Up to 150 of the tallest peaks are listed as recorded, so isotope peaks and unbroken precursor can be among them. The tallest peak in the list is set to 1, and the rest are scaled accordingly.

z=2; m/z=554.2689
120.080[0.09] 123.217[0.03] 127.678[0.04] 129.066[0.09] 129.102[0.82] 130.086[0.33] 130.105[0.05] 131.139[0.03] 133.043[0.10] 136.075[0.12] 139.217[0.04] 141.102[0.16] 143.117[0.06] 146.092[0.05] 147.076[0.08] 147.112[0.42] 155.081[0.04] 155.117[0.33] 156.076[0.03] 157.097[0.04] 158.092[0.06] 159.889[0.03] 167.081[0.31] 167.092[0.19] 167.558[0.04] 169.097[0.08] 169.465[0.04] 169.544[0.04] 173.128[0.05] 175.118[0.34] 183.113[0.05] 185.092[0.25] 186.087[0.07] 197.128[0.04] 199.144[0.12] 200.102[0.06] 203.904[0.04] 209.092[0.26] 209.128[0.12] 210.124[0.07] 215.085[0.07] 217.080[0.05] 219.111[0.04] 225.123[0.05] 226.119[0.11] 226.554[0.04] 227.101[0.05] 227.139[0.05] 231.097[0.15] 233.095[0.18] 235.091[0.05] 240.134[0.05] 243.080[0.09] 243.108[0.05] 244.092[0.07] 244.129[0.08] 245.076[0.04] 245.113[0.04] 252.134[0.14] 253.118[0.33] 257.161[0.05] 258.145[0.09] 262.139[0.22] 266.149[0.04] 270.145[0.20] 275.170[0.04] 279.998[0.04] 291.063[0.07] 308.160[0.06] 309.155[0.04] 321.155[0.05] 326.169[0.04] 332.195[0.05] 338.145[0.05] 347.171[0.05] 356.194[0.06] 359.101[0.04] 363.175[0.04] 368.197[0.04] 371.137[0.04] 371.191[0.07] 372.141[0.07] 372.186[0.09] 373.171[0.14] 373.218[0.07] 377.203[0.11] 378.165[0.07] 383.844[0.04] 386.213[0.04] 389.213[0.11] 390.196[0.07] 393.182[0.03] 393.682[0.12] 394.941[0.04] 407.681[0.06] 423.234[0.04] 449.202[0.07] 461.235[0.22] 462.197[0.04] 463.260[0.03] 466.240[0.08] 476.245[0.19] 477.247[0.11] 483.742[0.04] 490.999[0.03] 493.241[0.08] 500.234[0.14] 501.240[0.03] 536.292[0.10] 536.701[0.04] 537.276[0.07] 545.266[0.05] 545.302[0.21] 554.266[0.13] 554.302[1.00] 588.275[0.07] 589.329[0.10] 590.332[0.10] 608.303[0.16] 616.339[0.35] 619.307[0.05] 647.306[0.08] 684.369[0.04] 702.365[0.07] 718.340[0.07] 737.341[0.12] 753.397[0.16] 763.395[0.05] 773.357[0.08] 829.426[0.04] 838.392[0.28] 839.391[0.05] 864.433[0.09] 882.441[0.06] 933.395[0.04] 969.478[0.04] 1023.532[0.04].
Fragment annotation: 147.112 y1; 262.139 y2; 390.196 y3; 461.235 y4; 608.303 y5; 737.341 y6; 838.392 y7; 270.145 b2; 371.191 b3; 500.234 b4; 647.306 b5; 718.340 b6; 129.102 y1-H2O; 130.086 y1-NH3; 244.129 y2-H2O; 245.113 y2-NH3; 372.186 y3-H2O; 373.171 y3-NH3; 252.134 b2-H2O; 253.118 b2-NH3; 619.307 a5; 545.266 prec-H2O 2+; 554.266 prec 2+; 347.171 int. FAQ; 378.165 int. TEF; 449.202 int. TEFA; 462.197 int. FAQD; 120.080 imm F; 130.105 y1-H2O iso1; 501.240 b4 iso1; 839.391 y7 iso1
Candidate: (+26.02)-DKTEFAQDK
Match confidence: 0.85
PTMs: an acetaldehyde adduct on the N-terminus; Monoisotopic mass: 1106.5244 Da; Explained intensity: 33%; Bonds covered: 7 of 8; Neutral mass: 1106.523 Da; Residues whose order the peaks leave open: D1-K2

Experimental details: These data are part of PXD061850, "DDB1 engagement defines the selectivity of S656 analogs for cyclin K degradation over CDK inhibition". Organism: Homo sapiens. Sample details: strain: OCI-AML5; material: cells. The proteins were cleaved with trypsin. Spectra were acquired by HCD fragmentation; the instrument was Q Exactive HF.